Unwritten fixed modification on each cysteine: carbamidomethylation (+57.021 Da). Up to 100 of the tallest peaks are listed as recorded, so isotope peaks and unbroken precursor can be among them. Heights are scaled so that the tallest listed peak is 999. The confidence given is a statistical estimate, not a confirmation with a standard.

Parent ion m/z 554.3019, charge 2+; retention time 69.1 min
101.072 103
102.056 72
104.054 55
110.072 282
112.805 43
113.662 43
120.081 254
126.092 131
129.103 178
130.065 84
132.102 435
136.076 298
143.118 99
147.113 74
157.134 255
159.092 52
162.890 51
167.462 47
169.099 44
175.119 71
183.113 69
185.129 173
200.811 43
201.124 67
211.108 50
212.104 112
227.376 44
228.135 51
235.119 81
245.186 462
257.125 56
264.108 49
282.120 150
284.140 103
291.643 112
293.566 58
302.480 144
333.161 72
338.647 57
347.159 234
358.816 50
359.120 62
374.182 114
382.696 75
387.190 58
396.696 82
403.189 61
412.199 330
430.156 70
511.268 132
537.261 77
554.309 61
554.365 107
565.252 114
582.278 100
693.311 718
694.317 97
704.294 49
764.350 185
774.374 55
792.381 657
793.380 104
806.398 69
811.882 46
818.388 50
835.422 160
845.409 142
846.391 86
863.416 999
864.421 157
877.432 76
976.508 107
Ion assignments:
- y1, 132.10
- y2, 245.19
- b3, 282.12
- b5, 565.25
- b6, 693.31
- b6++, 347.16
- b7, 792.38
- b7++, 396.70
- b8, 863.42
- b9, 976.51
- b3-H2O, 264.11
- b6-NH3++, 338.65
- b7-H2O, 774.37
- b8-H2O, 845.41
- b8-NH3, 846.39
- a5, 537.26
- a8, 835.42
- int AL-CO, 157.13
- int AL, 185.13
- int QV, 228.14
- int HP, 235.12
- int PW, 284.14
- int PWQ, 412.20
- int PWQV, 511.27
- imm Q, 101.07
- imm H, 110.07
- imm W, 159.09
- b6 M+1, 694.32
- b7 M+1, 793.38
- b8 M+1, 864.42
Interpretation: GSHPWQVALL
Chance of being right: 99%
Alternatives: none found
Matched intensity: 64%; Cleavages seen: 6 of 9; From protein: Kallikrein-7 (KLK7, P49862); Position in protein: 39-48; Neutral mass: 1106.589 Da

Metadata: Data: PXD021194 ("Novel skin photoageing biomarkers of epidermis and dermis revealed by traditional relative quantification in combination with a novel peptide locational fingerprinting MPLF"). The sample material stems from Homo sapiens. Recorded for this sample: material: skin epidermis. Digestion: trypsin. Instrument = Q Exactive; fragmentation = HCD.